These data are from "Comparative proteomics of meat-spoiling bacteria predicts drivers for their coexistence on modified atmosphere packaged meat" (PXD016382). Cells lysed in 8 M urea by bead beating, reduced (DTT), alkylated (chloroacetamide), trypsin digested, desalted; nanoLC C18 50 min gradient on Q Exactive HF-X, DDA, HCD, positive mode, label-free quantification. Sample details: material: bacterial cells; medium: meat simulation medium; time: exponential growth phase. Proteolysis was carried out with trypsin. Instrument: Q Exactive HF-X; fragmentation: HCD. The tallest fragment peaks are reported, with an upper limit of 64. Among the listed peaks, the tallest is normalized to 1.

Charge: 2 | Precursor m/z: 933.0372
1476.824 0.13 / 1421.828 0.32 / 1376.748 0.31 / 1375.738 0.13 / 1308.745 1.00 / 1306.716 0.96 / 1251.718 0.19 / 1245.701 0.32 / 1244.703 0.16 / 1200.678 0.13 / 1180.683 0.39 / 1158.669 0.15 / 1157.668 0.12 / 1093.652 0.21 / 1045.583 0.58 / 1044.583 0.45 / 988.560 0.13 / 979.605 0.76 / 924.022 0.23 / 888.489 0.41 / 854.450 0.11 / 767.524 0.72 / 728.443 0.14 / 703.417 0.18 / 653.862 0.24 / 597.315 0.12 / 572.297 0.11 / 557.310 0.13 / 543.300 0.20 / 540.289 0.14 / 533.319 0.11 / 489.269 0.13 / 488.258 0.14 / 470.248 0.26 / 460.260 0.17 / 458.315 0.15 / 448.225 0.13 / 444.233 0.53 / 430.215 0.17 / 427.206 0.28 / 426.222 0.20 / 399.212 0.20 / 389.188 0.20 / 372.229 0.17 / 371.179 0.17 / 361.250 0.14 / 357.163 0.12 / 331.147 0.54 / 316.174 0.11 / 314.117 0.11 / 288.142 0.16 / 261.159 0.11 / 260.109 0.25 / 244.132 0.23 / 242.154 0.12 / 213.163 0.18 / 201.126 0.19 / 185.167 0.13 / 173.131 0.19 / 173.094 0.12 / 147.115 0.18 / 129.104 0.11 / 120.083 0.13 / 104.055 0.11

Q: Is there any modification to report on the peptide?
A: Modifications to report: none.

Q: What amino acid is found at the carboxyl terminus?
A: That is arginine (R).

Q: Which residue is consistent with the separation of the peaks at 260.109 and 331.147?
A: Measured gap 71.038 versus residue mass 71.037: a match to alanine (A).

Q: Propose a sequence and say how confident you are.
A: QMALIGASNPDPIVAVLR
How sure: 0.90
Runners-up: none found

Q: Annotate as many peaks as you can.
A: 104.055 is immonium M, 185.167 is int IV-CO, 213.163 is int IV, 242.154 is int IGA, 260.109 is b2, 314.117 is b3-NH3, 316.174 is int MAL, 331.147 is b3, 426.222 is b4-H2O, 427.206 is b4-NH3, 444.233 is b4, 458.315 is y4, 540.289 is b5-NH3, 597.315 is b6-NH3, 767.524 is y7, 924.022 is prec-H2O++, 979.605 is y9, 1093.652 is y10, 1180.683 is y11, 1251.718 is y12, 1308.745 is y13, 1421.828 is y14
Probably co-isolated: SIMGVMSLGVGQGADVTIK, charge 2, m/z 932.00; its peaks: 147.115 is y1, 201.126 is b2, 361.250 is y3, 389.188 is b4, 488.258 is b5, 888.489 is y9, 1044.583 is y11, 1157.668 is y12, 1244.703 is y13, 1375.738 is y14